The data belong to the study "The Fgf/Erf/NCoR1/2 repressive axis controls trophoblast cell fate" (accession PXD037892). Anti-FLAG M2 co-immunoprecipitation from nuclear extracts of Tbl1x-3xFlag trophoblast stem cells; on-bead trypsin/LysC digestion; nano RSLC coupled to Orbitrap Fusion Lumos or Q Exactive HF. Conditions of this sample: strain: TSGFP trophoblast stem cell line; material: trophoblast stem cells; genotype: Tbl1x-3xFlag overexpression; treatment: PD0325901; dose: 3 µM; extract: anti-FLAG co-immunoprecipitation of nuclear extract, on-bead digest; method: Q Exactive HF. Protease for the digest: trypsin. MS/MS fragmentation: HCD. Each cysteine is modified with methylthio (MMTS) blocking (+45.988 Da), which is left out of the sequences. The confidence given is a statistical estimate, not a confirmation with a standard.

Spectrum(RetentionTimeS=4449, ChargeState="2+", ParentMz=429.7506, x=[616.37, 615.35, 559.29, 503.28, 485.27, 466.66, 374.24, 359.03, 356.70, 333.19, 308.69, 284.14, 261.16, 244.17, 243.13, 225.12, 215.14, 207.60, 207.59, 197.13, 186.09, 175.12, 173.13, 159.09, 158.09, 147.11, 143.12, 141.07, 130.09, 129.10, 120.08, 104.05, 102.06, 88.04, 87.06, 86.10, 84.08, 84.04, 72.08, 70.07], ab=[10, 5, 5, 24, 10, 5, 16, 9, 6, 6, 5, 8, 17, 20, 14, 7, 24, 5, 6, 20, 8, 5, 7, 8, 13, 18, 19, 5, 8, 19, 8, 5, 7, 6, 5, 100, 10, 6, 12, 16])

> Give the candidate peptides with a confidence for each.
* ELIELNK [98%]

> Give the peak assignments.
147.11 = y1; 261.16 = y2; 374.24 = y3; 503.28 = y4; 616.37 = y5; 308.69 = y5(2+); 243.13 = b2; 129.10 = y1-18; 130.09 = y1-17; 485.27 = y4-18; 225.12 = b2-18; 102.06 = a1; 215.14 = a2; 84.04 = Imm-E-18; 84.08 = Imm-K-17; 86.10 = Imm-L/I; 87.06 = Imm-N